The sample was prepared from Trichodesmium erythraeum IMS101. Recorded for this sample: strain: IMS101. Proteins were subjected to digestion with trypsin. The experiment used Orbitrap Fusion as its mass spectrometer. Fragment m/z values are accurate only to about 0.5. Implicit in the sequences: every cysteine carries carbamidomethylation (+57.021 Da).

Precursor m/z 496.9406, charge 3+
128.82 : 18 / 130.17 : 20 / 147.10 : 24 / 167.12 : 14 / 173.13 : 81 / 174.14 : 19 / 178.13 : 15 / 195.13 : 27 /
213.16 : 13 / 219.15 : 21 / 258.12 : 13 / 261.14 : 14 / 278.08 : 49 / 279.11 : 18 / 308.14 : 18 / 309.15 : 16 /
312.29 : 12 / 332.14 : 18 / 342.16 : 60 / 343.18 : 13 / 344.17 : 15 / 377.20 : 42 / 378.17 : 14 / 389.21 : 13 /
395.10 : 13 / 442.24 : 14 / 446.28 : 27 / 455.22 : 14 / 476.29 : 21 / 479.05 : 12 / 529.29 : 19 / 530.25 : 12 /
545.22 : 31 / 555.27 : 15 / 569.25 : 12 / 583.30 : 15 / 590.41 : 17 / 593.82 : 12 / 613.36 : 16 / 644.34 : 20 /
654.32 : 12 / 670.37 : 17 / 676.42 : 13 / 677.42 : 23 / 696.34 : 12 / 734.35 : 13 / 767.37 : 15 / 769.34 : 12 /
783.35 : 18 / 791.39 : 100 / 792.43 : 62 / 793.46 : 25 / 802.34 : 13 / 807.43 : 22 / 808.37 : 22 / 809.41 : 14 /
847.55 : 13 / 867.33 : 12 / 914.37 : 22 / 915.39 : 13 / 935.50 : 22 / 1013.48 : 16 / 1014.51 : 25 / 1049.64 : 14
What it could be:
1. VFGHLQSMLVVMK | 99%
Monoisotopic mass: 1487.7993 Da
Error: +0.5 ppm
Bond coverage: 8 of 12
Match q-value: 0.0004
Fragment matches:
128.82 : 18 [?] / 130.17 : 20 [?] / 147.10 : 24 [y1] / 167.12 : 14 [?] / 173.13 : 81 [?] / 174.14 : 19 [?] / 178.13 : 15 [?] / 195.13 : 27 [?] /
213.16 : 13 [?] / 219.15 : 21 [a2] / 258.12 : 13 [?] / 261.14 : 14 [y2-NH3] / 278.08 : 49 [y2] / 279.11 : 18 [?] / 308.14 : 18 [?] / 309.15 : 16 [?] /
312.29 : 12 [?] / 332.14 : 18 [?] / 342.16 : 60 [b6++] / 343.18 : 13 [?] / 344.17 : 15 [?] / 377.20 : 42 [y3] / 378.17 : 14 [y3 isotope] / 389.21 : 13 [?] /
395.10 : 13 [?] / 442.24 : 14 [?] / 446.28 : 27 [?] / 455.22 : 14 [?] / 476.29 : 21 [y4] / 479.05 : 12 [?] / 529.29 : 19 [?] / 530.25 : 12 [?] /
545.22 : 31 [?] / 555.27 : 15 [?] / 569.25 : 12 [?] / 583.30 : 15 [?] / 590.41 : 17 [?] / 593.82 : 12 [y10++] / 613.36 : 16 [?] / 644.34 : 20 [?] /
654.32 : 12 [?] / 670.37 : 17 [?] / 676.42 : 13 [?] / 677.42 : 23 [?] / 696.34 : 12 [?] / 734.35 : 13 [?] / 767.37 : 15 [?] / 769.34 : 12 [b7] /
783.35 : 18 [?] / 791.39 : 100 [?] / 792.43 : 62 [?] / 793.46 : 25 [?] / 802.34 : 13 [?] / 807.43 : 22 [y7] / 808.37 : 22 [?] / 809.41 : 14 [?] /
847.55 : 13 [?] / 867.33 : 12 [?] / 914.37 : 22 [?] / 915.39 : 13 [?] / 935.50 : 22 [y8] / 1013.48 : 16 [b9] / 1014.51 : 25 [?] / 1049.64 : 14 [?]